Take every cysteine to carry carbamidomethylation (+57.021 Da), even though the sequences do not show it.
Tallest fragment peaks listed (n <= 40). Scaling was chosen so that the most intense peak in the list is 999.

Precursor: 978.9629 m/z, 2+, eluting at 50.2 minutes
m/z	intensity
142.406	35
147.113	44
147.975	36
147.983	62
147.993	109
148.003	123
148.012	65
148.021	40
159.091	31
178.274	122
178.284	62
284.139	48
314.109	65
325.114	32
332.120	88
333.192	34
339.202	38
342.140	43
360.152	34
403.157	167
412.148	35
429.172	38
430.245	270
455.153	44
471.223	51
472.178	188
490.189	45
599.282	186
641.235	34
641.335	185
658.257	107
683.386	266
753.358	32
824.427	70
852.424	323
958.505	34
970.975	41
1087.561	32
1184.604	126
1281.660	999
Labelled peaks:
mz,ion
147.11,y1 +K
333.19,y2 +W
430.25,y3 +P
683.39,y6 +PGV
958.51,y8 +FQ
1087.56,y9 +E
1184.60,y10 +P
1281.66,y11 +P
641.34,y11(2+)
332.12,b3 +(+43.01)-SSN
403.16,b4 +A
490.19,b5 +S
314.11,b3-H2O
472.18,b5-H2O
658.26,b6-H2O
284.14,internal WP
360.15,internal SNAS
471.22,internal PPEF
599.28,internal PPEFQ
159.09,W immonium
Leading candidate: (+43.01)-SSNASWPPEFQPGVPWK (0.85)
Mods: carbamylation on the N-terminus; Calculated monoisotopic mass: 1955.9166 Da; Precursor error: -2.7 ppm; Bonds covered: 11 of 16; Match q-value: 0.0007

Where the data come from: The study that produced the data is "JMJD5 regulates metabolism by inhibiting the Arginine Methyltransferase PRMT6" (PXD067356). The study covers Homo sapiens and Mus musculus. The digest was prepared with trypsin. Spectra were acquired by HCD fragmentation; the instrument was Orbitrap Fusion Lumos.